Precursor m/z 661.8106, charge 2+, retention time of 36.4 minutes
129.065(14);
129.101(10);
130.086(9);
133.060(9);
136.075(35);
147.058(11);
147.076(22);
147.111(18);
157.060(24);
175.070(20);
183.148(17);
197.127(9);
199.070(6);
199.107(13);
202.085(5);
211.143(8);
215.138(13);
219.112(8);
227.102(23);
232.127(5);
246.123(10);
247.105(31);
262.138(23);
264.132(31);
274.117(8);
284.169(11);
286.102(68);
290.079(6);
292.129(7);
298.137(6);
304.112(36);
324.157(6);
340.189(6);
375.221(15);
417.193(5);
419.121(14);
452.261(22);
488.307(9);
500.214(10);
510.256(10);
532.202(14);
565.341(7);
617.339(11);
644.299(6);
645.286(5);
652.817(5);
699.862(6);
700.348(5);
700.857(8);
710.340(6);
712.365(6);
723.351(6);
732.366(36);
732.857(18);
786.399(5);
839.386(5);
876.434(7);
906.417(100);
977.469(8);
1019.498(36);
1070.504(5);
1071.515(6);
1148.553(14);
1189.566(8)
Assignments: 147.111 is y1 +K | 262.138 is y2 +D | 375.221 is y3 +L | 488.307 is y4 +L | 617.339 is y5 +E | 732.366 is y6 +D | 906.417 is y7 +C(pam) | 1019.498 is y8 +I | 510.256 is y8 2+ | 1148.553 is y9 +E | 175.070 is b2 +SS | 304.112 is b3 +E | 417.193 is b4 +I | 129.101 is y1-H2O | 130.086 is y1-NH3 | 157.060 is b2-H2O | 286.102 is b3-H2O | 147.076 is a2 | 290.079 is C(pam)D internal | 419.121 is C(pam)DE internal | 532.202 is EIC(pam)D internal
Match: SSEIC(pam)DELLDK [90%]
Mods: propionamide on C5
Molecular formula: C54H91N13O23S
Explained intensity: 53%
Cleavages seen: 9 of 10
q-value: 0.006
Source protein: DnaJ homolog subfamily C member 10 (dnj-27, Q9XWE1)
Location: 390-400
Order not shown by the fragments: none

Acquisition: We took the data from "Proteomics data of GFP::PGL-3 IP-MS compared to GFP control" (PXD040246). The sample was prepared from Caenorhabditis elegans. Conditions of this sample: material: embryos; treatment: heat stress (26 °C); extract: GFP-Trap immunoprecipitation. Cleavage enzyme: trypsin. Instrument and fragmentation method: Orbitrap Exploris 480, HCD.